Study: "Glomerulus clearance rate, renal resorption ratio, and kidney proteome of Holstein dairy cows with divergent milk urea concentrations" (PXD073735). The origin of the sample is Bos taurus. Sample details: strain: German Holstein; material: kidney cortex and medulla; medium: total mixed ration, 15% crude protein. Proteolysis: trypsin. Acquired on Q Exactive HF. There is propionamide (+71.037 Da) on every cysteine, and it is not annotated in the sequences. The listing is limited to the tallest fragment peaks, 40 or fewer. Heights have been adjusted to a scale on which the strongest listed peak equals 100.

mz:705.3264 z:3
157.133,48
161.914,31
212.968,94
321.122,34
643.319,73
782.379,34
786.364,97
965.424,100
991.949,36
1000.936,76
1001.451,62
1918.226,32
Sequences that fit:
* IAGGDEPVDASSDKEPQENR - 0.60
Measured neutral mass: 2112.957 Da
Peak identities: 965.424: y18(2+); 786.364: y14(2+); 1000.936: y19(2+); 643.319: y5; 157.133: a2; 991.949: y19-H2O(2+)